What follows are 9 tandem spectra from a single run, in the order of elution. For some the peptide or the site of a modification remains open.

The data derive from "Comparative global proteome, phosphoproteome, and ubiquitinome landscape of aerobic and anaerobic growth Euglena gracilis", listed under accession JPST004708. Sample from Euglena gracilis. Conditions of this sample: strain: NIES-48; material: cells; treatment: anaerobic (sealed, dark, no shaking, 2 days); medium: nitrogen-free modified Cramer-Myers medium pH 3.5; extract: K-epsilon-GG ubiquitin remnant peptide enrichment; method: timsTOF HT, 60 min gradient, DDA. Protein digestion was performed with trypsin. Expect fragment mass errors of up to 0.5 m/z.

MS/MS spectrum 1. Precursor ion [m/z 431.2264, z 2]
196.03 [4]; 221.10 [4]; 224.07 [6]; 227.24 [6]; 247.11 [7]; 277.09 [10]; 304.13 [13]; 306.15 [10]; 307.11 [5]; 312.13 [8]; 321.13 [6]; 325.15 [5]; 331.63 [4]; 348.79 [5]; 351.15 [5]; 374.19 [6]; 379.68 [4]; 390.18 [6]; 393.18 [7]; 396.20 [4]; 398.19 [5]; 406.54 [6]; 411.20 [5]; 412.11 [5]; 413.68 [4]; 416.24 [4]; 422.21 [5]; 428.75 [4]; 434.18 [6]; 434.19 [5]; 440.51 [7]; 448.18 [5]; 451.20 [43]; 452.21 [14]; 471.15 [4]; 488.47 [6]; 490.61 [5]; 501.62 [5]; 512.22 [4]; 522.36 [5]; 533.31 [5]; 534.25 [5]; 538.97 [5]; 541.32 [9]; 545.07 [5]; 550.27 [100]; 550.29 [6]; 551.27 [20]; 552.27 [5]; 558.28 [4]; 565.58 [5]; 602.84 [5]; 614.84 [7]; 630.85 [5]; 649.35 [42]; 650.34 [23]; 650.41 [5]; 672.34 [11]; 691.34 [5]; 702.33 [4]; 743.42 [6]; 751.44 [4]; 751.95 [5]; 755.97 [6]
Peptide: DPVVFER [high]
Mods: none
Error: -1.1 ppm
Matched intensity: 47%
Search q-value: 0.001
Ions assigned: y4 550.27, y3 451.20, y5 649.35, y5 M+1 650.34, y3 M+1 452.21, y2 304.13, b3 312.13, b4-H2O 393.18, y3-NH3 434.18, b4 411.20, b5 558.28

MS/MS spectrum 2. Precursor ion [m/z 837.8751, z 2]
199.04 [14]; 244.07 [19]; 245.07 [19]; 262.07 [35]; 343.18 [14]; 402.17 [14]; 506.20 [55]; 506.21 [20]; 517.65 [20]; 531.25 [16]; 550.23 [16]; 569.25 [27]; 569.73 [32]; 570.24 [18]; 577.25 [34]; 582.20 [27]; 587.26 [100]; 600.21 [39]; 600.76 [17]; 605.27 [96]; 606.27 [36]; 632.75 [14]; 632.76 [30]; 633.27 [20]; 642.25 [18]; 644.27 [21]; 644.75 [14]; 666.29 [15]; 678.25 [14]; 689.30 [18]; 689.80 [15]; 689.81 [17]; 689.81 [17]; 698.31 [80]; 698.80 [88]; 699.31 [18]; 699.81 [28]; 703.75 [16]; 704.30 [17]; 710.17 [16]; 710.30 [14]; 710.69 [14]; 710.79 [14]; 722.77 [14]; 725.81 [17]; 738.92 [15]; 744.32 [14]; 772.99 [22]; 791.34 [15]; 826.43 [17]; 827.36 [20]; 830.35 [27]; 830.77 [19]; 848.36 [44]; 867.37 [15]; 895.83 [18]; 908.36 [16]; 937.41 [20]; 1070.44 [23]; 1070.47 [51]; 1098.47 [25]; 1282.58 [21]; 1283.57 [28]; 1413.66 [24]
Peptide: unassigned

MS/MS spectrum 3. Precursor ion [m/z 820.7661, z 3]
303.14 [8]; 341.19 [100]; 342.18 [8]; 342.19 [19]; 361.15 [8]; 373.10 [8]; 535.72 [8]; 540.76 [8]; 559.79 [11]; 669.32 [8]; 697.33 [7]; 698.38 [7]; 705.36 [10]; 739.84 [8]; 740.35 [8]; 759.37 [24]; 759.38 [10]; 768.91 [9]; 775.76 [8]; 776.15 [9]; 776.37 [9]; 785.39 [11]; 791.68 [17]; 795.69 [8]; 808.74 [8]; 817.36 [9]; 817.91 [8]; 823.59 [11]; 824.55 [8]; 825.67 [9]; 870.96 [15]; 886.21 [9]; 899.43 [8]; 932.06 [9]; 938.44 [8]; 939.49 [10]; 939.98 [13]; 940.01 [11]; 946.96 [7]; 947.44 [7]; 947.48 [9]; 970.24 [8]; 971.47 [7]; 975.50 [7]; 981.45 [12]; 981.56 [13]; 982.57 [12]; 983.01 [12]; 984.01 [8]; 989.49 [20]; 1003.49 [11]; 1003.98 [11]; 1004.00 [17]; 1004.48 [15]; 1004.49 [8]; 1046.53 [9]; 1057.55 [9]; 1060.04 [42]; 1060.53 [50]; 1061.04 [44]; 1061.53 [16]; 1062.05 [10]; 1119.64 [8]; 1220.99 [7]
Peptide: unknown

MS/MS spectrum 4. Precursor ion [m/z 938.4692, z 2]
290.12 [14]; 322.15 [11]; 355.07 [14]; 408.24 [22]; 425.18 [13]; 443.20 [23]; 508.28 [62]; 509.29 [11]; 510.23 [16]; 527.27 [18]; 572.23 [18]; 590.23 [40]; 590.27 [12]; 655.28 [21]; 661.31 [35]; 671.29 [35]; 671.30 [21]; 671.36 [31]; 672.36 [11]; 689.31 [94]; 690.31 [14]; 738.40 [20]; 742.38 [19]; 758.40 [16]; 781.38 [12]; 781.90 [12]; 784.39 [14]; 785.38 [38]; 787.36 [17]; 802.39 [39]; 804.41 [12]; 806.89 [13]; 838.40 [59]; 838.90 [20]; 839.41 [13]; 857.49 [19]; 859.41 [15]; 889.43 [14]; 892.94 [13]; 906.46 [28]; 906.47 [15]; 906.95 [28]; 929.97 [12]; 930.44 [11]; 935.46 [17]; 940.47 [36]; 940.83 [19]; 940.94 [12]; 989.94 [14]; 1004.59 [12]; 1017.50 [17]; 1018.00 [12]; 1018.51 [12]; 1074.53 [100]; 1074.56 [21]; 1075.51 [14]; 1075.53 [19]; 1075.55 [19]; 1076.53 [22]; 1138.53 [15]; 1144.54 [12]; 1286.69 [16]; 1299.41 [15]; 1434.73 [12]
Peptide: TVNQM[+15.9949]VIGGAM[+15.9949]AYTFLK [very high]
Mods: oxidation on M5 and oxidation on M11
Error: -1.7 ppm
Matched intensity: 48%
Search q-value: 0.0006
From protein: Phosphoglycerate kinase (PGKS, Q66PT2)
Ions assigned: y10 1074.53, b6 689.31, y4 508.28, y15^2 838.40, b5 590.23, b7 802.39, b7-NH3 785.38, a6 661.31, y5 671.36, b4 443.20, y6 742.38, b5-H2O 572.23, y9 1017.50, y12 1286.69, b8 859.41, y7 889.43, b7-H2O 784.39, b6 M+1 690.31, b4-H2O 425.18, y14^2 781.38, y4 M+1 509.29

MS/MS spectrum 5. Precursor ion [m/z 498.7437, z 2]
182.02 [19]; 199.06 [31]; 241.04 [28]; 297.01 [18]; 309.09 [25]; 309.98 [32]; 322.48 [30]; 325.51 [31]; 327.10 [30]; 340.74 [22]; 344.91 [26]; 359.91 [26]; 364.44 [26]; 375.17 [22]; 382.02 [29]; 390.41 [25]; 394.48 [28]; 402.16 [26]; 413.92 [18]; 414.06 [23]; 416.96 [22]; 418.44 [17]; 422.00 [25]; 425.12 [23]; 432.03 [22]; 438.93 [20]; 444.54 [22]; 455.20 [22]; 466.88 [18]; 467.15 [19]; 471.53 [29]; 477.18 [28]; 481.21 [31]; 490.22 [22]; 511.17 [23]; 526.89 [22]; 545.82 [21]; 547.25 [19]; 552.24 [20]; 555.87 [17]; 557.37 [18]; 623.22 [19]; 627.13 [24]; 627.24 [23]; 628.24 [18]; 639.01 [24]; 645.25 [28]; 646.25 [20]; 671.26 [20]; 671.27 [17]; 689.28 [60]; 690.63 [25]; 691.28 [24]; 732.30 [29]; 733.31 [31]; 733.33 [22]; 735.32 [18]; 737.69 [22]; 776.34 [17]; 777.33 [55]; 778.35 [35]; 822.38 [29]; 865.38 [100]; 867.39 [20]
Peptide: no reliable match

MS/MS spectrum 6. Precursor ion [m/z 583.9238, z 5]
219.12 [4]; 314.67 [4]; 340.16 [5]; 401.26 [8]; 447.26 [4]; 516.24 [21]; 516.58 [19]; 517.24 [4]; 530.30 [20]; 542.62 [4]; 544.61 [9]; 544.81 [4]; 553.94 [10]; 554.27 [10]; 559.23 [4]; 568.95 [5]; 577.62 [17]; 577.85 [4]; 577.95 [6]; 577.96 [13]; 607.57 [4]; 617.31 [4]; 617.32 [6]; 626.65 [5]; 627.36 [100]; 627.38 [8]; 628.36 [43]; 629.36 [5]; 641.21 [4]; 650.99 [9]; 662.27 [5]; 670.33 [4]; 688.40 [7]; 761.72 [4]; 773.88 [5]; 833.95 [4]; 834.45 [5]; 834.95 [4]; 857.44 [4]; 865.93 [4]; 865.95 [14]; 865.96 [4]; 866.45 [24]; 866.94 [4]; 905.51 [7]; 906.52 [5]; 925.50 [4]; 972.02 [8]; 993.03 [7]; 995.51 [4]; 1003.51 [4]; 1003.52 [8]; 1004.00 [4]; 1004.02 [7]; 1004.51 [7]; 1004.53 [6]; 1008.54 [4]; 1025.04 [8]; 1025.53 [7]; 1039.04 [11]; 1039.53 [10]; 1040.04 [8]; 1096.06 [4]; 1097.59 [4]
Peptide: FRVSEVFHGRLAM[+15.9949]LAFAGALVPELLR [high]
Mods: oxidation on M13
Error: -6.1 ppm
Matched intensity: 39%
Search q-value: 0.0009
From protein: Chloroplast light-harvesting complex I protein (Lhca9, A8HPE0)
Ions assigned: y5 627.36, b15^2 866.45, b13^3 516.24, y4 530.30, b15^3 577.62, b19^2 1039.04, b14^3 553.94, y3 401.26, b18^2 1003.52, b13^2 773.88

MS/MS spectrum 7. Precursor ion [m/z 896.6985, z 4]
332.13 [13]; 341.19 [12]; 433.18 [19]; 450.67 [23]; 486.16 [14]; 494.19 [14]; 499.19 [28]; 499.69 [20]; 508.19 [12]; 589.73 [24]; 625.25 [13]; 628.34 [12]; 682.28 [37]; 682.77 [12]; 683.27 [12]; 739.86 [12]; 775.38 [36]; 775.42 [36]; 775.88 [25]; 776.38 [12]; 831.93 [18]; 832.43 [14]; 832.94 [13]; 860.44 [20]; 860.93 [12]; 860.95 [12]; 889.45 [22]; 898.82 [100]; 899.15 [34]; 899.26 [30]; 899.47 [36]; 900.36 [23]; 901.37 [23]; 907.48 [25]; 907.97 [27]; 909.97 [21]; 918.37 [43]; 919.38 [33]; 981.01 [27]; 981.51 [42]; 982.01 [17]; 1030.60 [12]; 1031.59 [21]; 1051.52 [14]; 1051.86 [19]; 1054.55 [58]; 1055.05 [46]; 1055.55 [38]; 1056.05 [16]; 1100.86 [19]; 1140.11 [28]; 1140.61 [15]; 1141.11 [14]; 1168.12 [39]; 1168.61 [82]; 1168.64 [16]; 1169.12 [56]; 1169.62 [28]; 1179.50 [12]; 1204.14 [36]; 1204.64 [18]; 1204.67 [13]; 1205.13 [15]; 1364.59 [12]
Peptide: ADLAKYIC[+57.0215]ENQDSISSKLK[+114.0429]EC[+57.0215]C[+57.0215]EKPLLEK [very low] or ADLAKYIC[+57.0215]ENQDSISSK[+114.0429]LKEC[+57.0215]C[+57.0215]EKPLLEK [very low] or ADLAK[+114.0429]YIC[+57.0215]ENQDSISSKLKEC[+57.0215]C[+57.0215]EKPLLEK [very low]
The peaks do not settle the modification site.
Ions assigned (best match): b16^2 898.82, b8-NH3 918.37, b7 775.38, b5 499.19, a8 907.48, b10^2 589.73, b16-H2O^2 889.45, b20^2 1204.64, b22^2 1364.59

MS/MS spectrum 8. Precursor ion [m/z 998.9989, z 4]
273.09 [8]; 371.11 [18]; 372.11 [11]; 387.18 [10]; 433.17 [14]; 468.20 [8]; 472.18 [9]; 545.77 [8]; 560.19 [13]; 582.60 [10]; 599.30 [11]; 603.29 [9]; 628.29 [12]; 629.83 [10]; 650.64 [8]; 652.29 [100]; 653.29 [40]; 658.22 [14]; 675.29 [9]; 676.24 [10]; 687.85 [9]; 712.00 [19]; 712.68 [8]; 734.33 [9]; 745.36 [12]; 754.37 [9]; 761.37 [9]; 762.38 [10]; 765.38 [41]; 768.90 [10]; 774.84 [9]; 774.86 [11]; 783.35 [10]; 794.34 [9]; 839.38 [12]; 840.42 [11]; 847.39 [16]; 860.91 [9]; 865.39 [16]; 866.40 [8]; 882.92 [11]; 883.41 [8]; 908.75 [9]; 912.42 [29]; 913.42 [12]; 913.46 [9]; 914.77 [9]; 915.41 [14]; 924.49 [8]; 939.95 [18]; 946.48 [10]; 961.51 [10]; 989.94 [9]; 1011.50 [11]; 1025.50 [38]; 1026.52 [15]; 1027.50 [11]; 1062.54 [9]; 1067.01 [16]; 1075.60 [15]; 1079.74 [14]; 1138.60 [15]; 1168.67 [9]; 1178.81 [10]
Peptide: EMQSEAGAAGALHGALAAGAIATTFTASQGLLLM[+15.9949]IPNMYK [high]
Mods: oxidation on M34
Error: -4.5 ppm
Matched intensity: 46%
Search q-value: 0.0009
From protein: Pyruvate dehydrogenase [NADP(+)], mitochondrial (PNO, Q94IN5)
Ions assigned: y5 652.29, y6 765.38, y5 M+1 653.29, y8 1025.50, y7 912.42, b3-H2O 371.11, b21^2 939.95, b24-H2O^2 1067.01, b19^2 or a9 847.39, y8 M+1 1026.52, y9 1138.60, b6-H2O 658.22, y7 M+1 913.42, b20^2 882.92, b17^2 783.35, y13^2 762.38, b6 676.24

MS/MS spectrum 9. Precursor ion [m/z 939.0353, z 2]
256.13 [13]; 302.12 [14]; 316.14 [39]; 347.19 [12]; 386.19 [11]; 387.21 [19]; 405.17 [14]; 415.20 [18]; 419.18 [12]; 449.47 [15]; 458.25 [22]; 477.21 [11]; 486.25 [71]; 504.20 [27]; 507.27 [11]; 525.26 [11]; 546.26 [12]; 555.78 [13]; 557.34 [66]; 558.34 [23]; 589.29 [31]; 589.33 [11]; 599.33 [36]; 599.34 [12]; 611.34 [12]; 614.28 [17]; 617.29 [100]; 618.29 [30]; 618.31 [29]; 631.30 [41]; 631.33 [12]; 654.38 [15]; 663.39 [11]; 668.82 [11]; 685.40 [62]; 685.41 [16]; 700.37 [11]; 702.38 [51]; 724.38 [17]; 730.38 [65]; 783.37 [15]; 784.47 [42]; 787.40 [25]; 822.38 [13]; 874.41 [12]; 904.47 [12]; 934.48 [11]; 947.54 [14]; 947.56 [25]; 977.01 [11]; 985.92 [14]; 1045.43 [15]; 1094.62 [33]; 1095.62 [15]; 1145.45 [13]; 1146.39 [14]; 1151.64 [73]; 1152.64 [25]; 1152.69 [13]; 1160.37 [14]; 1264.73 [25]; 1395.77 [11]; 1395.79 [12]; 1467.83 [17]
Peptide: not identified